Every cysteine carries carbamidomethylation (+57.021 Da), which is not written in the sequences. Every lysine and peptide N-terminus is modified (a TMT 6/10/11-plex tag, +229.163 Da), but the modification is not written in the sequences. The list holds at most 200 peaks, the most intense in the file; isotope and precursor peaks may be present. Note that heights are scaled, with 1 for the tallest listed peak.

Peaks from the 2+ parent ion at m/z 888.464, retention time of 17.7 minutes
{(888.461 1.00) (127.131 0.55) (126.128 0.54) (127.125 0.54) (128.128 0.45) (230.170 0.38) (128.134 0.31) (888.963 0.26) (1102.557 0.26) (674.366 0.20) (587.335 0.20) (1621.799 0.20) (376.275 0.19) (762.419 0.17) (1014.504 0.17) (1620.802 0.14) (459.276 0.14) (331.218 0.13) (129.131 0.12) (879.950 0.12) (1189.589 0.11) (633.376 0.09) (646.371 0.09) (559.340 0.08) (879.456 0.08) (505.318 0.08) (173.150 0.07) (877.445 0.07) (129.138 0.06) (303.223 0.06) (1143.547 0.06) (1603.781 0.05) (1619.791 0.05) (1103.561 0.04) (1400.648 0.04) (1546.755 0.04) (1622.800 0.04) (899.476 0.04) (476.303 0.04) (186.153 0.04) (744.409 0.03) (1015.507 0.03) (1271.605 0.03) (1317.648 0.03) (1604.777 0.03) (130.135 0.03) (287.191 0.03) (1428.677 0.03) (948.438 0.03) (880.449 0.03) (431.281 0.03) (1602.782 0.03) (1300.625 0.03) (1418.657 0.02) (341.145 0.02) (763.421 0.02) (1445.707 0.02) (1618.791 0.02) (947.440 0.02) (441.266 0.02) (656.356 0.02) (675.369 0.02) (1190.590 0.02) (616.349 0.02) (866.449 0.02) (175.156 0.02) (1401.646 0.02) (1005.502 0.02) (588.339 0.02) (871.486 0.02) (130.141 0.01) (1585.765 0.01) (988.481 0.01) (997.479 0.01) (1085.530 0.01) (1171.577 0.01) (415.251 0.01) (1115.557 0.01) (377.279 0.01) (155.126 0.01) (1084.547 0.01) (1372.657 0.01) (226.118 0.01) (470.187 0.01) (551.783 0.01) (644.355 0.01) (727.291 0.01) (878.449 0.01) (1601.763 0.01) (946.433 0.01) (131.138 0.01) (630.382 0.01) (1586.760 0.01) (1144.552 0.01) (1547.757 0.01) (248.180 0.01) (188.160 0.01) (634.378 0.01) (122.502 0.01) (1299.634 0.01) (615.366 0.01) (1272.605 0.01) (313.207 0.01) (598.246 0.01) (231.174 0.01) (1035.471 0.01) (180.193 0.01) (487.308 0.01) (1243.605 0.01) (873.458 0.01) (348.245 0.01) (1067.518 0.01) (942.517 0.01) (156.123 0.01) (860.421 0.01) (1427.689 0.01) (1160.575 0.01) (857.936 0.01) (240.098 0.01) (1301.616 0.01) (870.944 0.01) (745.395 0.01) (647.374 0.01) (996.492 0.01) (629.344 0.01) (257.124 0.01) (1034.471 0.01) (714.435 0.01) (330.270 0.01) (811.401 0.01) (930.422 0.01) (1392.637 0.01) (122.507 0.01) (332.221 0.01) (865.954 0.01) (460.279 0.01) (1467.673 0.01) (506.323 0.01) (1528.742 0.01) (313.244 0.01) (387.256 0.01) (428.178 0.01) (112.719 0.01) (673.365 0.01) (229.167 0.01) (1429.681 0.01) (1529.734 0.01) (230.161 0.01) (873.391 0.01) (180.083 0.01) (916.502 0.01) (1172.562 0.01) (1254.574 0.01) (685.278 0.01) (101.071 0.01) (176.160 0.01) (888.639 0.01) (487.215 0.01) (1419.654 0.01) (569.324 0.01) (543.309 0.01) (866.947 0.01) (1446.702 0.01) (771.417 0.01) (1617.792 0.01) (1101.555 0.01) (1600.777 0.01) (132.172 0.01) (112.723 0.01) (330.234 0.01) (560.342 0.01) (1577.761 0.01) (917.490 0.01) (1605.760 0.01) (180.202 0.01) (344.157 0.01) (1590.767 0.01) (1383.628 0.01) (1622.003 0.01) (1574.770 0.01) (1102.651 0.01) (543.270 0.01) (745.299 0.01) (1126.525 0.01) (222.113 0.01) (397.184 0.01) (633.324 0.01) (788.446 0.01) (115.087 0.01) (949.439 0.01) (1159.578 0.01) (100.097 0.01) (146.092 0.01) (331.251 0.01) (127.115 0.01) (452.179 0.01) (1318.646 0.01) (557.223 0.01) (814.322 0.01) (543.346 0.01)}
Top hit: TQQSPQDEQEK - confident
Modifications: only the fixed ones | Formula: C68[13C]8H124N18[15N]2O28 | Monoisotopic mass: 1774.9103 Da | Bonds covered: 10 of 10 | Protein's organism: Rattus norvegicus | Specificity: one end was not made by the enzyme | Order not fixed by the main ion series: none
Fragment matches: imm. Q = 101.071 | reporter ion = 126.128 | reporter ion = 127.125 | reporter ion = 127.131 | reporter ion = 128.128 | reporter ion = 128.134 | reporter ion = 129.131 | reporter ion = 129.138 | reporter ion = 130.135 | reporter ion = 130.141 | reporter ion = 131.138 | internal-PQ = 226.118 | tag ion = 230.170 | tag ion 13C = 231.174 | internal-QQ = 257.124 | a1 = 303.223 | b1 = 331.218 | b1 13C = 332.221 | internal-PQD = 341.145 | internal-QQS = 344.157 | y1 = 376.275 | y1 13C = 377.279 | internal-SPQD = 428.178 | a2 = 431.281 | b2-18 = 441.266 | b2 = 459.276 | b2 13C = 460.279 | internal-PQDE = 470.187 | y2-18 = 487.308 | y2 = 505.318 | y2 13C = 506.323 | y7-17^2 = 543.270 | y7^2 = 551.783 | a3 = 559.340 | a3 13C = 560.342 | b3-18 = 569.324 | b3 = 587.335 | b3 13C = 588.339 | internal-PQDEQ = 598.246 | y3-18 = 615.366 | y3-17 = 616.349 | y3 = 633.376 | y3 13C = 634.378 | a4 = 646.371 | a4 13C = 647.374 | b4-18 = 656.356 | b4 = 674.366 | b4 13C = 675.369 | internal-PQDEQE = 727.291 | y4-18 = 744.409 | y4-17 = 745.395 | y4 = 762.419 | y4 13C = 763.421 | b5 = 771.417 | y5-17 = 860.421 | a6 = 871.486 | y5 = 877.445 | y5 13C = 878.449 | parent-18^2 = 879.456 | parent-17^2 = 879.950 | parent-17^2 13C = 880.449 | parent^2 = 888.461 | parent^2 13C = 888.963 | b6 = 899.476 | y6-17 = 988.481 | b7-18 = 996.492 | b7-17 = 997.479 | y6 = 1005.502 | b7 = 1014.504 | b7 13C = 1015.507 | y7-18 = 1084.547 | y7-17 = 1085.530 | y7 = 1102.557 | y7 13C = 1103.561 | a8 = 1115.557 | b8-17 = 1126.525 | b8 = 1143.547 | b8 13C = 1144.552 | y8-18 = 1171.577 | y8-17 = 1172.562 | y8 = 1189.589 | y8 13C = 1190.590 | a9 = 1243.605 | b9-17 = 1254.574 | b9 = 1271.605 | b9 13C = 1272.605 | y9-18 = 1299.634 | y9-17 = 1300.625 | y9 = 1317.648 | y9 13C = 1318.646 | a10 = 1372.657 | b10-17 = 1383.628 | b10 = 1400.648 | b10 13C = 1401.646 | y10-18 = 1427.689 | y10-17 = 1428.677 | y10-17 13C = 1429.681 | y10 = 1445.707 | y10 13C = 1446.702

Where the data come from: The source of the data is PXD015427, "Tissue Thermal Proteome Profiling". Organism: Rattus norvegicus. Protease for the digest: trypsin. Mass spectrometer: Q Exactive. Fragmentation method: HCD.